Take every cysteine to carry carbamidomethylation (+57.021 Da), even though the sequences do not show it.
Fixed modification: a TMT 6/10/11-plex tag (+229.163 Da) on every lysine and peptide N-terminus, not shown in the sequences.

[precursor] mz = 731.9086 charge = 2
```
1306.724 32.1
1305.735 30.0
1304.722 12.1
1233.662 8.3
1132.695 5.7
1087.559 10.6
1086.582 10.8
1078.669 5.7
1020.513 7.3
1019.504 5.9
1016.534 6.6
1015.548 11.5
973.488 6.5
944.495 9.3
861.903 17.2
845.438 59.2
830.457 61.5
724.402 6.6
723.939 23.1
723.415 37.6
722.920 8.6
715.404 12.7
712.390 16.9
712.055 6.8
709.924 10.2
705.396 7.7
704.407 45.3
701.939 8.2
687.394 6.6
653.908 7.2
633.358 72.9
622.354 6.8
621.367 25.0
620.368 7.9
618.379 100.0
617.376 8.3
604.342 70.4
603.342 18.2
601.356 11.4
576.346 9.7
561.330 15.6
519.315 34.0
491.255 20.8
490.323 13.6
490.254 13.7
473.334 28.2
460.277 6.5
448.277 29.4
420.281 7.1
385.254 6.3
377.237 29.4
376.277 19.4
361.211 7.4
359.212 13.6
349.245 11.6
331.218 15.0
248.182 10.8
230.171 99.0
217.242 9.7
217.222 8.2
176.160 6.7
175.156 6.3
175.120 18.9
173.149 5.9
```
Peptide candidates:
1) FAANPN[Deamidated]QNK, probability 0.99
PTMs: deamidation on N6; Chemical formula: C59[13C]8H105N15[15N]2O19; Calculated monoisotopic mass: 1461.7982 Da; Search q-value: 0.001; Precursor neutral mass: 1461.803 Da; Order not fixed by the main ion series: P5-N6
Assignments:
376.28,y1
490.32,y2
618.38,y3
830.46,y5
944.50,y6
1015.55,y7
1086.58,y8
377.24,b1
448.28,b2
519.32,b3
633.36,b4
845.44,b6
973.49,b7
601.36,y3-NH3
712.39,b5-H2O
349.25,a1
420.28,a2
230.17,cleaved tag

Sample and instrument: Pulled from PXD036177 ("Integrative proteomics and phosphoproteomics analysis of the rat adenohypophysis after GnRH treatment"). Derived from Rattus norvegicus. The sample: material: adenohypophysis; multiplexed conditions: negative control and GnRH (gonadorelin) treated. Protein digestion was performed with trypsin. The instrument was Q Exactive HF, and the fragmentation method was HCD.